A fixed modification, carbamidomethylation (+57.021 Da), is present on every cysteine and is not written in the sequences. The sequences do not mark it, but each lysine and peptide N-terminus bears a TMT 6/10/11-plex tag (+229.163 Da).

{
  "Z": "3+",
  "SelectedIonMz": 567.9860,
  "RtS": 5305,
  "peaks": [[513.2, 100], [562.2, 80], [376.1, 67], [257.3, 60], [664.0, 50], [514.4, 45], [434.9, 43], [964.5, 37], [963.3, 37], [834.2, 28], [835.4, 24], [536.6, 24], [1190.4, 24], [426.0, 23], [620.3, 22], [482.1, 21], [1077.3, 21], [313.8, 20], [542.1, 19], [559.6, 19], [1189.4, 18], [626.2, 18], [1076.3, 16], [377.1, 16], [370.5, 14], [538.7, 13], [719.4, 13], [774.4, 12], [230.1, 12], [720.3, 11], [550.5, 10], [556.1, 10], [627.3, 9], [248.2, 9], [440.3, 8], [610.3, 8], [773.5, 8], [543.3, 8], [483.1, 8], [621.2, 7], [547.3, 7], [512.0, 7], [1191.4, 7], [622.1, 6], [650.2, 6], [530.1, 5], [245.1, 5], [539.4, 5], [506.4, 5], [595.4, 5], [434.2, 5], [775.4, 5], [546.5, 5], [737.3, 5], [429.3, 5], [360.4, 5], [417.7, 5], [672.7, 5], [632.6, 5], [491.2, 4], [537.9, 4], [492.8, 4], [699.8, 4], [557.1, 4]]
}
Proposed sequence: SSSEVDELIHK 99%
Chemical formula: C68[13C]8H126N16[15N]2O25
Error: +0.7 ppm
Explained intensity: 65%
Backbone bonds with an ion: 9 of 10
Specificity: one end was not made by the enzyme
Residues whose order the peaks leave open: S1-S2
Assignments: 376.1 y1; 513.2 y2; 257.3 y2²⁺; 626.2 y3; 313.8 y3²⁺; 434.9 y5²⁺; 542.1 y7²⁺; 650.2 y9²⁺; 491.2 b3; 620.3 b4; 719.4 b5; 834.2 b6; 417.7 b6²⁺; 963.3 b7; 482.1 b7²⁺; 1076.3 b8; 538.7 b8²⁺; 1189.4 b9; 595.4 b9²⁺; 664.0 b10²⁺; 562.2 precursor-H2O³⁺; 377.1 y1 13C; 514.4 y2 13C; 621.2 b4 13C; 627.3 y3 13C

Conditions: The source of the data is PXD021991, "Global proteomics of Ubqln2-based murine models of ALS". Organisms in this study: Homo sapiens and Mus musculus. Experimental condition: material: hippocampus; tmt channels: Ubqln2 knockout and wild type littermates mixed; method: TMT10-plex SPS-MS3, Orbitrap Fusion; fraction: 11. Digestion of the proteins employed trypsin. Fragment ions were generated by CID. Fragment tolerance: 0.5 m/z.